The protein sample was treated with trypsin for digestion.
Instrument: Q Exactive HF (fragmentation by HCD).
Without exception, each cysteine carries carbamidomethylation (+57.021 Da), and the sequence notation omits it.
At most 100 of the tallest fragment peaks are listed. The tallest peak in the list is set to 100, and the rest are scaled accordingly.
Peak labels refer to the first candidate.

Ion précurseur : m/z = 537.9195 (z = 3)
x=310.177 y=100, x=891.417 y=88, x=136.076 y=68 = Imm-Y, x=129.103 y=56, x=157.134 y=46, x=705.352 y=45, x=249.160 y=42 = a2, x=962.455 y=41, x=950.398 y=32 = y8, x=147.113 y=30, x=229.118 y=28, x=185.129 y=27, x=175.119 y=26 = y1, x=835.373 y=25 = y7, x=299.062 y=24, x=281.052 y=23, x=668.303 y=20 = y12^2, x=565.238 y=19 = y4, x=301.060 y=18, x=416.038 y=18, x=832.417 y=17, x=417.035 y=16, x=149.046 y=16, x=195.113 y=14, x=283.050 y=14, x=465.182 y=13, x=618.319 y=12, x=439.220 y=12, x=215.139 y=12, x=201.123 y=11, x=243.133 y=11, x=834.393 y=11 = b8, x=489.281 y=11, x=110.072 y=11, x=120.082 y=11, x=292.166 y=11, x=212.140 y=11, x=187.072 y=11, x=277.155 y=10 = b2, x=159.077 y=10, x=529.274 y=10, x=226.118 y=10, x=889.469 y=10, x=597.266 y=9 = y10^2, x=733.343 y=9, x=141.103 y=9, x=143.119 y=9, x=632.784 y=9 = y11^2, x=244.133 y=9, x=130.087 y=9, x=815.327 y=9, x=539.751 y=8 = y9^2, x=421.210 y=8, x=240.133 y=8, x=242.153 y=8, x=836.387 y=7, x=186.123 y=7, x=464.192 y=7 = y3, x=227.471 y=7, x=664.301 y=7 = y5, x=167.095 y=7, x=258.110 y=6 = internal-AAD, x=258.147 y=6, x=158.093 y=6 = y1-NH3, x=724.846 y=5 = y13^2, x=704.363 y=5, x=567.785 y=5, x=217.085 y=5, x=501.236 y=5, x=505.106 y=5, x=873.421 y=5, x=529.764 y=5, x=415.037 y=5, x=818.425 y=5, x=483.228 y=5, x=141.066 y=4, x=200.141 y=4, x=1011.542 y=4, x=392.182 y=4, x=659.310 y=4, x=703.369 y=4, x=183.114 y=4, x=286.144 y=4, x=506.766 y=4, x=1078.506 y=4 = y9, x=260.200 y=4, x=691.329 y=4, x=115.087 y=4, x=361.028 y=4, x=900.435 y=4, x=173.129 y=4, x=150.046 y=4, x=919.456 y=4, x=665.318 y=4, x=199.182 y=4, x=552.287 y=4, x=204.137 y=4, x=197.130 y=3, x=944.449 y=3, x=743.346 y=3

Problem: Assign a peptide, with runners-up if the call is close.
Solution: YLAADKDGNVTCER
Est. probability: 0.99

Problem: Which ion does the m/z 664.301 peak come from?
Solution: At m/z 664.301: y5, corresponding to the last 5 residues (VTCER), charge 1+.

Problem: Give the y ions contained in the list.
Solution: y1, y3, y4, y5, y7, y8, y9, y10, y11, y12 and y13.

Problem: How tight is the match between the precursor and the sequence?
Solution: The theoretical value, m/z 537.9192, yields a relative error of +0.5 ppm.